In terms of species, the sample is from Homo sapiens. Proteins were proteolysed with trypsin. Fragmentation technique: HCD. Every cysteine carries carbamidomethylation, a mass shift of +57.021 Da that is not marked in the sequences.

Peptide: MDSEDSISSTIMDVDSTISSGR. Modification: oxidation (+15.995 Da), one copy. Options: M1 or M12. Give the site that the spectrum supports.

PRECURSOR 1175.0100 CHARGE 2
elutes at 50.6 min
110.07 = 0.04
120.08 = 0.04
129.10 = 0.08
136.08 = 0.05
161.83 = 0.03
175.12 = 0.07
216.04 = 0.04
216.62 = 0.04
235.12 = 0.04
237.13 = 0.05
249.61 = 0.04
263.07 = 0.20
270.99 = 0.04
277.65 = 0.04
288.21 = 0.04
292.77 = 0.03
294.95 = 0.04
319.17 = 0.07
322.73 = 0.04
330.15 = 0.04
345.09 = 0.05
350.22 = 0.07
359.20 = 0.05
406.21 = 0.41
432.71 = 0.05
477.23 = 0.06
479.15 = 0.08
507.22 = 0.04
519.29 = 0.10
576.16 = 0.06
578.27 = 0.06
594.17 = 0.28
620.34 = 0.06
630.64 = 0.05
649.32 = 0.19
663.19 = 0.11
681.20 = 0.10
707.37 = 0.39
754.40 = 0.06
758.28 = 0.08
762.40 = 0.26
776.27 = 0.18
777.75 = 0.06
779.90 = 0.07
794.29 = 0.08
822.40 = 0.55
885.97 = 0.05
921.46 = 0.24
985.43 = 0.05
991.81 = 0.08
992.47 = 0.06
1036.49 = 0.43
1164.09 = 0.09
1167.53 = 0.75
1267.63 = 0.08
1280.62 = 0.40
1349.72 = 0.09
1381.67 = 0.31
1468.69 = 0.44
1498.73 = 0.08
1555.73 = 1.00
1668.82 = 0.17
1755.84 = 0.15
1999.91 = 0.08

The site turns out to be M1: M[+15.9949]DSEDSISSTIMDVDSTISSGR. The signal assigned to y11 at 1167.53, y14 at 1468.69 and y15 at 1555.73 is compatible with M1 and not with M12.

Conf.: confident, 99%
Labelled peaks: 175.12: y1, 319.17: y3, 406.21: y4, 519.29: y5, 620.34: y6, 707.37: y7, 822.40: y8, 921.46: y9, 1036.49: y10, 1167.53: y11, 1280.62: y12, 1381.67: y13, 1468.69: y14, 1555.73: y15, 1668.82: y16, 1755.84: y17, 1999.91: y19, 263.07: b2, 479.15: b4, 594.17: b5, 681.20: b6, 794.29: b7, 576.16: b5-H2O, 663.19: b6-H2O, 776.27: b7-H2O